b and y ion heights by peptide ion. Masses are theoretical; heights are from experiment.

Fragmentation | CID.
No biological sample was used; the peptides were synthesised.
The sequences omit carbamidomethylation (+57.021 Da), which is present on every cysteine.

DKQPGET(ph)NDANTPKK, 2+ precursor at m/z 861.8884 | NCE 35
244.13 | 10 = b2
372.26 | 310 = y3
473.31 | 50 = y4
587.35 | 60 = y5
627.77 | 170 = y11^2
655.30 | 40 = b6
658.39 | 130 = y6
676.26 | 50 = b12^2
740.33 | 80 = y13^2
773.42 | 30 = y7
788.84 | 150 = b14^2
804.37 | 1000 = y14^2
836.32 | 90 = b7
887.46 | 100 = y8
950.36 | 10 = b8
1065.39 | 120 = b9
1068.47 | 40 = y9
1136.43 | 10 = b10
1197.51 | 10 = y10
1250.47 | 50 = b11
1254.54 | 220 = y11
1351.59 | 550 = y12

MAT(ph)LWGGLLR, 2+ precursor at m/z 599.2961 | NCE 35
175.12 | 10 = y1
203.08 | 60 = b2
258.17 | 30 = y5^2
288.20 | 170 = y2
351.21 | 40 = y6^2
384.10 | 150 = b3
401.29 | 100 = y3
407.75 | 20 = y7^2
458.31 | 190 = y4
497.18 | 80 = b4
498.26 | 70 = y8^2
515.33 | 1000 = y5
533.78 | 90 = y9^2
683.26 | 160 = b5
701.41 | 810 = y6
740.28 | 50 = b6
797.31 | 60 = b7
814.49 | 110 = y7
995.51 | 160 = y8
1023.47 | 70 = b9
1066.54 | 40 = y9

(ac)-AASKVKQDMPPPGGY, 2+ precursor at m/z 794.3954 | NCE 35
272.12 | 10 = b3
393.18 | 110 = y4
400.22 | 20 = b4
490.23 | 340 = y5
499.29 | 90 = b5
587.28 | 1000 = y6
627.38 | 40 = b6
646.84 | 60 = b12^2
675.35 | 20 = b13^2
702.35 | 50 = y13^2
703.86 | 40 = b14^2
718.32 | 150 = y7
737.87 | 50 = y14^2
755.44 | 30 = b7
833.35 | 20 = y8
870.47 | 160 = b8
961.41 | 30 = y9
1001.51 | 730 = b9
1089.50 | 140 = y10
1098.56 | 160 = b10
1188.57 | 80 = y11
1195.61 | 50 = b11
1316.67 | 20 = y12

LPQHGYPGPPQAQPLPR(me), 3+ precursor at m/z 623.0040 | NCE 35
248.67 | 20 = y4^2
286.19 | 30 = y2
399.27 | 10 = y3
425.71 | 30 = b8^2
460.77 | 150 = y8^2
474.24 | 190 = b9^2
476.26 | 20 = b4
496.32 | 670 = y4
509.30 | 270 = y9^2
522.77 | 40 = b10^2
533.28 | 10 = b5
537.81 | 20 = y10^2
586.33 | 1000 = y11^2
667.86 | 30 = y12^2
686.34 | 450 = b13^2
695.42 | 150 = y6
696.35 | 490 = b6
734.87 | 20 = b14^2
791.41 | 60 = b15^2
793.40 | 20 = b7
823.48 | 30 = y7
850.42 | 200 = b8
920.53 | 190 = y8
947.47 | 30 = b9
1172.58 | 20 = b11
1243.62 | 10 = b12
1371.68 | 10 = b13

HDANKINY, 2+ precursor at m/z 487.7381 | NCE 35
182.08 | 627 = y1
253.09 | 902 = b2
296.12 | 706 = y2
324.13 | 98 = b3
326.18 | 78 = y5^2
340.18 | 274 = b6^2
397.20 | 745 = b7^2
409.21 | 177 = y3
438.17 | 255 = b4
537.30 | 78 = y4
566.27 | 451 = b5
651.35 | 177 = y5
679.35 | 569 = b6
722.38 | 1000 = y6
793.40 | 78 = b7
837.41 | 765 = y7

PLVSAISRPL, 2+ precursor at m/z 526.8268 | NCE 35
211.14 | 470 = b2
229.15 | 410 = y2
310.21 | 310 = b3
328.71 | 10 = y6^2
372.22 | 10 = y7^2
385.26 | 260 = y3
397.24 | 140 = b4
412.75 | 340 = b8^2
421.76 | 40 = y8^2
461.28 | 70 = b9^2
468.28 | 970 = b5
472.29 | 570 = y4
478.30 | 140 = y9^2
581.37 | 250 = b6
585.37 | 700 = y5
656.41 | 360 = y6
668.40 | 170 = b7
743.44 | 1000 = y7
824.50 | 940 = b8
842.51 | 960 = y8
955.59 | 70 = y9

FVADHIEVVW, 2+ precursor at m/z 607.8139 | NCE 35
205.10 | 210 = y1
247.14 | 10 = b2
304.17 | 150 = y2
403.23 | 30 = y3
456.23 | 50 = b8^2
505.77 | 170 = b9^2
532.28 | 20 = y4
534.28 | 50 = y9^2
570.27 | 30 = b5
683.35 | 20 = b6
812.39 | 100 = b7
911.46 | 390 = b8
968.48 | 50 = y8
1010.53 | 1000 = b9

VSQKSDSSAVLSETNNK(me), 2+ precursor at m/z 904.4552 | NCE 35
275.17 | 30 = y2
315.17 | 60 = b3
389.21 | 30 = y3
443.26 | 90 = b4
490.26 | 230 = y4
530.29 | 50 = b5
538.78 | 80 = y10^2
551.79 | 30 = b11^2
619.30 | 110 = y5
639.81 | 150 = y12^2
645.32 | 320 = b6
659.83 | 90 = b13^2
706.34 | 680 = y6
710.35 | 20 = b14^2
732.35 | 160 = b7
747.38 | 330 = y14^2
767.37 | 60 = b15^2
811.41 | 350 = y15^2
819.38 | 960 = b8
824.39 | 10 = b16^2
854.92 | 530 = y16^2
890.42 | 210 = b9
918.49 | 620 = y8
989.53 | 770 = y9
1076.56 | 260 = y10
1102.57 | 340 = b11
1163.59 | 1000 = y11
1189.61 | 50 = b12
1278.62 | 340 = y12
1318.65 | 130 = b13
1365.65 | 890 = y13
1419.70 | 100 = b14
1493.74 | 120 = y14
1533.74 | 60 = b15
1621.80 | 20 = y15

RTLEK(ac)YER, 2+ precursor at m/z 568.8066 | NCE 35
175.12 | 240 = y1
258.16 | 40 = b2
304.16 | 30 = y2
335.70 | 30 = b5^2
371.24 | 60 = b3
467.22 | 60 = y3
481.75 | 40 = b7^2
500.28 | 540 = b4
637.33 | 610 = y4
670.39 | 330 = b5
766.37 | 80 = y5
833.45 | 280 = b6
879.46 | 220 = y6
962.49 | 1000 = b7
980.50 | 510 = y7

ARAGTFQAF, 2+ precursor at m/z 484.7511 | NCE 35
166.09 | 440 = y1
228.15 | 70 = b2
237.12 | 430 = y2
299.18 | 20 = b3
356.20 | 30 = b4
365.18 | 50 = y3
366.69 | 130 = b7^2
402.21 | 1000 = b8^2
449.23 | 60 = y8^2
457.25 | 140 = b5
512.25 | 40 = y4
604.32 | 110 = b6
613.30 | 10 = y5
732.38 | 800 = b7
741.36 | 110 = y7
803.42 | 650 = b8

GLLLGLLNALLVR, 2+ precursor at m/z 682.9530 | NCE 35
274.19 | 80 = y2
284.20 | 60 = b3
343.22 | 30 = y6^2
387.27 | 480 = y3
397.28 | 60 = b4
399.76 | 20 = y7^2
454.30 | 50 = b5
456.31 | 40 = y8^2
484.82 | 20 = y9^2
500.36 | 110 = y4
541.36 | 80 = y10^2
567.39 | 180 = b6
571.39 | 90 = y5
597.90 | 220 = y11^2
654.44 | 1000 = y12^2
794.51 | 50 = b8
798.52 | 190 = y7
865.55 | 100 = b9
911.60 | 60 = y8
968.63 | 220 = y9
978.63 | 360 = b10
1081.71 | 40 = y10
1091.72 | 160 = b11
1190.79 | 180 = b12

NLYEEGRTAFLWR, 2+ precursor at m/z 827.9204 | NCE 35
361.20 | 177 = y2
391.20 | 177 = b3
474.28 | 235 = y3
475.27 | 118 = y7^2
503.78 | 1000 = y8^2
568.30 | 882 = y9^2
621.35 | 294 = y4
632.83 | 59 = y10^2
692.39 | 412 = y5
706.30 | 177 = b6
714.36 | 235 = y11^2
740.86 | 59 = b12^2
770.90 | 118 = y12^2
793.44 | 706 = y6
862.41 | 235 = b7
963.45 | 59 = b8
1006.56 | 177 = y8
1034.49 | 177 = b9
1181.56 | 353 = b10
1294.64 | 647 = b11
1480.72 | 647 = b12

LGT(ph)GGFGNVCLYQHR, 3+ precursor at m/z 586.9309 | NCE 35
171.11 | 30 = b2
175.12 | 20 = y1
302.15 | 40 = y4^2
312.18 | 80 = y2
352.13 | 170 = b3
358.70 | 30 = y5^2
409.15 | 20 = b4
438.71 | 130 = y6^2
440.24 | 120 = y3
466.17 | 20 = b5
488.25 | 100 = y7^2
545.27 | 70 = y8^2
573.78 | 280 = y9^2
603.30 | 250 = y4
647.31 | 590 = y10^2
670.26 | 20 = b7
675.82 | 610 = y11^2
704.33 | 1000 = y12^2
716.38 | 150 = y5
784.30 | 70 = b8
792.84 | 20 = b14^2
794.84 | 300 = y13^2
823.35 | 300 = y14^2
876.41 | 160 = y6
883.37 | 30 = b9
975.48 | 10 = y7
1043.40 | 30 = b10

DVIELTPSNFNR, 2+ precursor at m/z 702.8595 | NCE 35
215.10 | 30 = b2
289.16 | 20 = y2
328.19 | 60 = b3
436.23 | 20 = y3
457.23 | 150 = b4
539.27 | 10 = y9^2
550.27 | 10 = y4
570.31 | 240 = b5
595.81 | 130 = y10^2
637.31 | 40 = y5
645.35 | 20 = y11^2
671.36 | 660 = b6
734.36 | 1000 = y6
835.41 | 510 = y7
948.49 | 150 = y8
969.49 | 10 = b9
1077.53 | 80 = y9
1116.56 | 20 = b10
1230.60 | 20 = b11